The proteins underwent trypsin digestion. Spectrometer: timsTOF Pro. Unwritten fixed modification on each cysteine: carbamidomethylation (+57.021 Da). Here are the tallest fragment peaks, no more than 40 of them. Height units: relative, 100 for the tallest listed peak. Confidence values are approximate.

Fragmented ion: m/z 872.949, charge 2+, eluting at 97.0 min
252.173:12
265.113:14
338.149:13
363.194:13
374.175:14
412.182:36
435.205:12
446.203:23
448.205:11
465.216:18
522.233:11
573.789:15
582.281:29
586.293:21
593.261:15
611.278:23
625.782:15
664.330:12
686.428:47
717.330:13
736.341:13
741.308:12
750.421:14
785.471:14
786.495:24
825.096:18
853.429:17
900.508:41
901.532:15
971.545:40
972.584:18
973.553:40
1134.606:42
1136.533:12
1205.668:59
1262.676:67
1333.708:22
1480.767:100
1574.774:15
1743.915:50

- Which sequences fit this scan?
  1. TYFAGAYADVLELGVR (0.99)

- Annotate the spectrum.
  265.11 = b(2); 412.18 = b(3); 465.22 = b(4)-18; 522.23 = b(5)-18; 593.26 = b(6)-18; 611.28 = b(6); 785.47 = y(7); 900.51 = y(8); 971.55 = y(9); 1134.61 = y(10); 1262.68 = y(12); 1333.71 = y(13); 1480.77 = y(14)

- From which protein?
  Vitellogenin-2-like (LOC116055329, A0A8D0ADA5, Sander lucioperca), residues 663 to 678 (shared; other genes: 6).